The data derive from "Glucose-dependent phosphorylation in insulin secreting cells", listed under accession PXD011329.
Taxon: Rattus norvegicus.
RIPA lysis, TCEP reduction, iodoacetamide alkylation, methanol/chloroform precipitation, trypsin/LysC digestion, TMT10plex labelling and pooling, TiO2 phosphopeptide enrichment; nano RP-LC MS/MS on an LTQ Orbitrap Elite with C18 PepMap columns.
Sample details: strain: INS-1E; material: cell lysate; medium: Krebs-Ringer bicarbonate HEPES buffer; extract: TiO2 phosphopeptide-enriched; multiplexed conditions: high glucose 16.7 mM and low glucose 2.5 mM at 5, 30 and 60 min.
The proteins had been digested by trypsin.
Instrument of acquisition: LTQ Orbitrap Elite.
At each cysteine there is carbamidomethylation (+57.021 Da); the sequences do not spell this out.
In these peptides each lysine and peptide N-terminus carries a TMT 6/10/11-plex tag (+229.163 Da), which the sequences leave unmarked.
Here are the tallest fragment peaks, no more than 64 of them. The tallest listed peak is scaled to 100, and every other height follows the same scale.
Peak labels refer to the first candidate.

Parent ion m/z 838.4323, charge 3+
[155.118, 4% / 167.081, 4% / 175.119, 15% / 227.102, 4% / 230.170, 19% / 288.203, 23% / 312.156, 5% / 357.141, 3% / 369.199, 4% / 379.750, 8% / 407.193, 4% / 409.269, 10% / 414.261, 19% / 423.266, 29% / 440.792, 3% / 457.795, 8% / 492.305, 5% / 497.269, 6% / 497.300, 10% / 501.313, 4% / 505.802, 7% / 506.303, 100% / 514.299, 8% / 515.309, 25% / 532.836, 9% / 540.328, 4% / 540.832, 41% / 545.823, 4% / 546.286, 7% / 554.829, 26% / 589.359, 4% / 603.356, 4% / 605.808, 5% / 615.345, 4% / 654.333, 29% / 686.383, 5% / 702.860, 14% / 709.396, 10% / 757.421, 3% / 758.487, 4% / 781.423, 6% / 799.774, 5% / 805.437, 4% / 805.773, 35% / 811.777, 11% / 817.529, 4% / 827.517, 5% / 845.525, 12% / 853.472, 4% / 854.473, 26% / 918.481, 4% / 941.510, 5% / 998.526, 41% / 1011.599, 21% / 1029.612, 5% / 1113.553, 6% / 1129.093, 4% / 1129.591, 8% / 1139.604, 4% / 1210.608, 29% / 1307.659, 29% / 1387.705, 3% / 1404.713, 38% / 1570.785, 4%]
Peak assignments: 175.119 y_1, 288.203 y_2, 514.299 y_4, 615.345 y_5, 686.383 y_6, 757.421 y_7, 854.473 y_8, 941.510 y_9, 998.526 y_10, 1113.553 y_11, 1210.608 y_12, 605.808 y_12^2, 1307.659 y_13, 654.333 y_13^2, 1404.713 y_14, 702.860 y_14^2, 758.487 b_3, 379.750 b_3^2, 845.525 b_4, 423.266 b_4^2, 497.269 y_4-NH3, 1570.785 y_16-H3PO4, 827.517 b_4-H2O, 414.261 b_4-H2O^2, 1011.599 b_6-H3PO4, 506.303 b_6-H3PO4^2, 546.286 b_6-H2O^2, 554.829 b_7-H3PO4^2, 603.356 b_8-H3PO4^2, 709.396 b_10-H3PO4^2, 781.423 b_12-H3PO4^2, 817.529 a_4, 805.773 p-H3PO4^3, 227.102 int PE, 357.141 int PDGS, 407.193 int PPPD, 230.170 tag ion
Interpretation: GNKSPS(+79.97)PPPDGSPAATPEIR
Probability: 98%
Mods: phosphorylation on S6 | Chemical formula: C100[13C]8H176N27[15N]2O37P | Theoretical neutral mass: 2512.2729 Da | Precursor error: +0.9 ppm | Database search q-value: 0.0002 | From protein: Myc box-dependent-interacting protein 1 (Bin1, O08839) | Position in protein: 293-312 | Protein's organism: Rattus norvegicus